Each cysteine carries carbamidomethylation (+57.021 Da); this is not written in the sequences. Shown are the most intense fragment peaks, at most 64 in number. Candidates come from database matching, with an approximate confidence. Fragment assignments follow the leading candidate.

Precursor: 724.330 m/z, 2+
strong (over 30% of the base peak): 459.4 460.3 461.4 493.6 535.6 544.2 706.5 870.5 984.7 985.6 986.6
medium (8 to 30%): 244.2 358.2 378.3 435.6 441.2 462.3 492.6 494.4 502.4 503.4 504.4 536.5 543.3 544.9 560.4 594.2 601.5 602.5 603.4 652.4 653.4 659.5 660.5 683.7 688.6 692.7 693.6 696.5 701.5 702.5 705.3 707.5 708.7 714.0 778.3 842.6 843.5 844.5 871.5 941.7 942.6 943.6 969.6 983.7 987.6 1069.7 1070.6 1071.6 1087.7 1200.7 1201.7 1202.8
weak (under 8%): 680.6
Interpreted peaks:
378.3: b3
560.4: b5-H2O
601.5: y10++
652.4: y5
653.4: y5 isotope
870.5: y7
871.5: y7 isotope
969.6: y8
1069.7: b9
1070.6: y9
1071.6: y9 isotope
1201.7: y10
1202.8: y10 isotope
Putative peptide: M(ox)VMTVFACLM(ox)GR (0.95)
Modified residues: oxidation on M1 and oxidation on M10; Chemical formula: C60H102N16O17S4; Theoretical neutral mass: 1446.6492 Da; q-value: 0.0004; Species: Homo sapiens; Neutral mass: 1446.645 Da

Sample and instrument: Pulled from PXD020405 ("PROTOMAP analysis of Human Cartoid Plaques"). Source species: Homo sapiens. The study compares the proteome of ruptured (ulcerated) regions of human carotid atherosclerotic plaques with stable plaque tissue from the same specimens, using the PROTOMAP approach. The sample: material: carotid atherosclerotic plaque tissue; clinical group: carotid atherosclerosis; method: SDS-PAGE in-gel tryptic digest, label-free LC-MS/MS; fraction: gel band 8. The sample was digested using trypsin. Fragmented using CID. Low-resolution MS/MS; allow 0.5 m/z on fragment masses.